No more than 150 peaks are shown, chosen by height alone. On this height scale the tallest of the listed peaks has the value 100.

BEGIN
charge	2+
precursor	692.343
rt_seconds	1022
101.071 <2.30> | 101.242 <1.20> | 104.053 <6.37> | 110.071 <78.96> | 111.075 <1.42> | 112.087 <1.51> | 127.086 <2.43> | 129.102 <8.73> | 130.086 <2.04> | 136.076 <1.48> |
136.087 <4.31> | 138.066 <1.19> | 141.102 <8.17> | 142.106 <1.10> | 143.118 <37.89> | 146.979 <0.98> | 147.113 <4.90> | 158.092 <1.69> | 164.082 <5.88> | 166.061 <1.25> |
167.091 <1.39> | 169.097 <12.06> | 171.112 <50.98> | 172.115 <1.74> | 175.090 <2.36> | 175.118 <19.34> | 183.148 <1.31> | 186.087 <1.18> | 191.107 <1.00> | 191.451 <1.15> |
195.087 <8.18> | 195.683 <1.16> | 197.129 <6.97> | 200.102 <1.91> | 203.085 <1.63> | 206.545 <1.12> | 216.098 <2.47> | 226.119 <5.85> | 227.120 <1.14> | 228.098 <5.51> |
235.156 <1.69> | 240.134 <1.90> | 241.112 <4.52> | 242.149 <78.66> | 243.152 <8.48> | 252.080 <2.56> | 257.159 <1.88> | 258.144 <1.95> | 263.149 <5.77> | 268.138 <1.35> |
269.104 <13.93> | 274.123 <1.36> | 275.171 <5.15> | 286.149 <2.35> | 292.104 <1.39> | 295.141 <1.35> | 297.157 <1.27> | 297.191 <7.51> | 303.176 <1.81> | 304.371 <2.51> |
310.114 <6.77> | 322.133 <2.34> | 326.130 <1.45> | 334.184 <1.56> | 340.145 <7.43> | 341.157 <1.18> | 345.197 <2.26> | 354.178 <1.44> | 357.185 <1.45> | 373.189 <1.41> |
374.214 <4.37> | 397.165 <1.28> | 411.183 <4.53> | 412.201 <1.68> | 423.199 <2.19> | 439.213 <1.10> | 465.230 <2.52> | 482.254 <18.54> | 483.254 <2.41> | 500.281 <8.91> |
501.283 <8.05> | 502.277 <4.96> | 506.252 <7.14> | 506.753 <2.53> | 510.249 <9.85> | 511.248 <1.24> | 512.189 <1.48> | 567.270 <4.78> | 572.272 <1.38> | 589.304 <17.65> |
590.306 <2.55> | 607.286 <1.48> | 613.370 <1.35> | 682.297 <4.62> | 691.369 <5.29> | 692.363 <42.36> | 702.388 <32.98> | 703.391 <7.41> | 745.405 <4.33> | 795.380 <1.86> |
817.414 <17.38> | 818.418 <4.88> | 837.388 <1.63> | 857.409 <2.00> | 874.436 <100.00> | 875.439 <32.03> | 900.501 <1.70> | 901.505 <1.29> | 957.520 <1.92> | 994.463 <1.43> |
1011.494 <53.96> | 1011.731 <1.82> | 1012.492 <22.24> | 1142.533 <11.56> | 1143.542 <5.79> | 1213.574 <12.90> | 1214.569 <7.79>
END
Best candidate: AVAMHGN(deam)LSQAQR, 0.99
Calculated monoisotopic mass: 1382.6725 Da
Explained intensity: 78%
Bonds covered: 11 of 12
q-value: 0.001
Source protein: Helicase C-terminal domain-containing protein (PCOR1329_LOCUS13527, A0ABN9QNM0)
Protein positions: 127-139
Precursor neutral mass: 1382.671 Da
Residues whose order the peaks leave open: A1-V2
Fragment ions:
| m/z | ion |
|---|---|
| 101.07 | immonium Q |
| 104.05 | immonium M |
| 110.07 | immonium H |
| 111.08 | immonium H isotope |
| 112.09 | immonium R-NH3 |
| 143.12 | a2 |
| 158.09 | y1-NH3 |
| 167.09 | int HG-CO |
| 171.11 | b2 |
| 172.12 | b2 isotope |
| 175.09 | int AM-CO |
| 175.12 | y1 |
| 195.09 | int HG |
| 200.10 | int QA |
| 203.09 | int AM |
| 216.10 | int SQ |
| 241.11 | int MH-CO |
| 242.15 | b3 |
| 243.15 | b3 isotope |
| 269.10 | int MH |
| 286.15 | y2-NH3 |
| 303.18 | y2 |
| 310.11 | int HGN(deam) |
| 326.13 | int MHG |
| 340.15 | int AMH |
| 345.20 | a4 |
| 357.19 | y3-NH3 |
| 373.19 | b4 |
| 374.21 | y3 |
| 397.17 | int AMHG |
| 423.20 | int HGN(deam)L |
| 439.21 | int VAMH |
| 482.25 | a5 |
| 483.25 | a5 isotope |
| 502.28 | y4 |
| 506.25 | y9(2+) |
| 506.75 | y9(2+) isotope |
| 510.25 | b5 |
| 511.25 | b5 isotope |
| 567.27 | b6 |
| 572.27 | y5-NH3 |
| 589.30 | y5 |
| 590.31 | y5 isotope |
| 607.29 | y11(2+) |
| 682.30 | b7 |
| 702.39 | y6 |
| 703.39 | y6 isotope |
| 795.38 | b8 |
| 817.41 | y7 |
| 818.42 | y7 isotope |
| 857.41 | y8-NH3 |
| 874.44 | y8 |
| 875.44 | y8 isotope |
| 994.46 | y9-NH3 |
| 1011.49 | y9 |
| 1012.49 | y9 isotope |
| 1142.53 | y10 |
| 1143.54 | y10 isotope |
| 1213.57 | y11 |
| 1214.57 | y11 isotope |

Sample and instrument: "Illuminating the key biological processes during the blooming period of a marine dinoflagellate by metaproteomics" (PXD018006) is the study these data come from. Species sampled: Prorocentrum donghaiense. Sample conditions: material: cells (field phytoplankton); setting: coastal sea, dinoflagellate bloom area; extract: tryptic peptides, high-pH reversed-phase fraction. Peptides were produced with trypsin as the protease. Which instrument and fragmentation? Q Exactive HF and HCD.